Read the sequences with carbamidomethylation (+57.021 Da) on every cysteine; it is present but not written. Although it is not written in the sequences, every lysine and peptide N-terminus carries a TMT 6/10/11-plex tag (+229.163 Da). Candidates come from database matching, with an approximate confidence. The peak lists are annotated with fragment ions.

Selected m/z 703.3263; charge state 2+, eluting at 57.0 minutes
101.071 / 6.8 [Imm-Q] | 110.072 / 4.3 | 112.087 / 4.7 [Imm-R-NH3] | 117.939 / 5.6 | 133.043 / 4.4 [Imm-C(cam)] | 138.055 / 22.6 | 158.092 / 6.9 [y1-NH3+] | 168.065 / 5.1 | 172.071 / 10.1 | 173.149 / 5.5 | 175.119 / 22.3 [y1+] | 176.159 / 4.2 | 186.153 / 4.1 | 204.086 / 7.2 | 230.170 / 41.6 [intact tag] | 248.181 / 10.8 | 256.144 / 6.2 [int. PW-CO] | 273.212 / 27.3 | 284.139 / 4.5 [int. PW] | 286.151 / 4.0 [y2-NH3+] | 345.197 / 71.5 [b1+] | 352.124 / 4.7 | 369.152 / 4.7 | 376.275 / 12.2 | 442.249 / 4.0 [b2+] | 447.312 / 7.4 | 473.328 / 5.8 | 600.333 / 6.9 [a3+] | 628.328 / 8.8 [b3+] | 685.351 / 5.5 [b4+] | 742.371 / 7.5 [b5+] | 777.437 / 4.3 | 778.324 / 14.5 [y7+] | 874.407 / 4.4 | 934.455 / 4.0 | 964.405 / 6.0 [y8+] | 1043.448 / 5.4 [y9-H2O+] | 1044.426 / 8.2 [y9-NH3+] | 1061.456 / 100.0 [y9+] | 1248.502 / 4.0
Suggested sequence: DPWGGCSNQR - secure, 99%
Formula: C55[13C]4H89N18[15N]O19S | Precursor mass error: -1.9 ppm | Measured neutral mass: 1404.638 Da

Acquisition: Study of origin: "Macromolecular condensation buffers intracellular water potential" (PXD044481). Taxon: Mus musculus. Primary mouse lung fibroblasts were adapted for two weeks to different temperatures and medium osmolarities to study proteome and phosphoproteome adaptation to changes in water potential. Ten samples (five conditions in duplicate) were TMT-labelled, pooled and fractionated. Experimental condition: material: primary lung fibroblasts; tmt channels: control, hypoosmotic, hyperosmotic, low temperature, high temperature (duplicates) mixed in one run. Cleavage enzyme: trypsin. The instrument in this experiment was Q Exactive; ions were fragmented by HCD.